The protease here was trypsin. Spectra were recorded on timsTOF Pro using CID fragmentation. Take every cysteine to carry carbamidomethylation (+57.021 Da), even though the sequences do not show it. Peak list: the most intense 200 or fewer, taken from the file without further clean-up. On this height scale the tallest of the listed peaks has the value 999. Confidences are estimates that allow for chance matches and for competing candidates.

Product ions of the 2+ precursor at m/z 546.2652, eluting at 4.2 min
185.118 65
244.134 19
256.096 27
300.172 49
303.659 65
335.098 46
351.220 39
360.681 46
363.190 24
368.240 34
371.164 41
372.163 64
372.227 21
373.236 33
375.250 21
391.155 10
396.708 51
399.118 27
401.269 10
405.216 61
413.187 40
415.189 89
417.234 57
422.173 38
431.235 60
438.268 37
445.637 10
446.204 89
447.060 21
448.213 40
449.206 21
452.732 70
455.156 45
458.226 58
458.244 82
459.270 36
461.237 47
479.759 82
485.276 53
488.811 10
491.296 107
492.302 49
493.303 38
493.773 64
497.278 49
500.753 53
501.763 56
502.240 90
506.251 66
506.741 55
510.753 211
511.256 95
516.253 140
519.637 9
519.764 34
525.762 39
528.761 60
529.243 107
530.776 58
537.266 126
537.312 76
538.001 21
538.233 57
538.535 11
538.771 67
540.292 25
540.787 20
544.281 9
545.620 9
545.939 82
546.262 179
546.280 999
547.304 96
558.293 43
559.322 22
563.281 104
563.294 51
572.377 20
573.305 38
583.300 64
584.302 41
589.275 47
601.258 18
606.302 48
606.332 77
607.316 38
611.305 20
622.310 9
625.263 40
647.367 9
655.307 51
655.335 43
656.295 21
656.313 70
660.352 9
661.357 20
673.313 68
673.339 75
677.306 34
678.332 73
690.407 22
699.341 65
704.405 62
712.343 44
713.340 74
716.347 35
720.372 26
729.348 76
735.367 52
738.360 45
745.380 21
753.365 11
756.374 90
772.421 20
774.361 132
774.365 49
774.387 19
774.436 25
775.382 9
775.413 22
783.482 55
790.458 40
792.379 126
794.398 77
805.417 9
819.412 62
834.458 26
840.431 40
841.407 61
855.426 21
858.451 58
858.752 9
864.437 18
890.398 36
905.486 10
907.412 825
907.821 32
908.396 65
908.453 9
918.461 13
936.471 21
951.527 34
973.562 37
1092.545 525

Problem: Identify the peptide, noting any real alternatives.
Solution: AIDGEDKKTD
Probability: 99%

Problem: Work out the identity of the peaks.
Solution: y8 at 907.412; y9++ at 510.753; parent-H2O++ at 537.266; y7 at 792.379; y4 at 491.296; y9++ iso1 at 511.256; y9-NH3++ at 502.240; IDGE internal at 415.189; b9++ at 479.759; b7 at 729.348; y5++ at 303.659; y6 at 735.367; y4 iso1 at 492.302; y7-H2O at 774.365; y5 at 606.302; y5-NH3 at 589.275; b8-NH3 at 840.431; y8-NH3 at 890.398; y3 at 363.190; DKK internal at 372.227; b6 at 601.258

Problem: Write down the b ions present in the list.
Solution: b6, b7 and b9.